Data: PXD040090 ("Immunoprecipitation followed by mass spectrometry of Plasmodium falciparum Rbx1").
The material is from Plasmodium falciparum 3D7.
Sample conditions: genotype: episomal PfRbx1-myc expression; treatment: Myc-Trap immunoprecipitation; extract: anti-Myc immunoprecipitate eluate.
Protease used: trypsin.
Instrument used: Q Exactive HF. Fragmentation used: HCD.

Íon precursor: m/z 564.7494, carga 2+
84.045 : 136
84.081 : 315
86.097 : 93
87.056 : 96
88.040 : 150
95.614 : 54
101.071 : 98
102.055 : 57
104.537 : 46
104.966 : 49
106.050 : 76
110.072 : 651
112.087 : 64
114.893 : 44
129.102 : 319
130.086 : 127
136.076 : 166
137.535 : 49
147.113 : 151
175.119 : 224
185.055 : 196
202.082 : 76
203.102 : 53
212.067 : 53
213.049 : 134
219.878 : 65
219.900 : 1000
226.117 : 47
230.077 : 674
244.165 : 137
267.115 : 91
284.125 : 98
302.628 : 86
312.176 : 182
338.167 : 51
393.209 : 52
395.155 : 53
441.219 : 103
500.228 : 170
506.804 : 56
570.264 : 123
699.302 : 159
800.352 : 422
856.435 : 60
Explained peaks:
| m/z | ion |
|---|---|
| 175.119 | y1 |
| 312.176 | y2 |
| 441.219 | y3 |
| 570.264 | y4 |
| 699.302 | y5 |
| 800.352 | y6 |
| 230.077 | b2 |
| 212.067 | b2-H2O |
| 213.049 | b2-NH3 |
| 88.040 | a1 |
| 202.082 | a2 |
| 84.045 | immonium E-H2O |
| 87.056 | immonium N |
| 102.055 | immonium E |
| 110.072 | immonium H |
| 112.087 | immonium R-NH3 |
Best match: DNVTEEEHR - 99%
PTMs: none
Molecular formula: C44H69N15O20
Theoretical neutral mass: 1127.4843 Da
Precursor error: -0.1 ppm
Explained intensity: 46%
Bond coverage: 7 of 8
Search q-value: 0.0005
From protein: Heat shock protein 90, putative (PF3D7_1118200, Q8III6)
Measured neutral mass: 1127.484 Da
Residues whose order the peaks leave open: D1-N2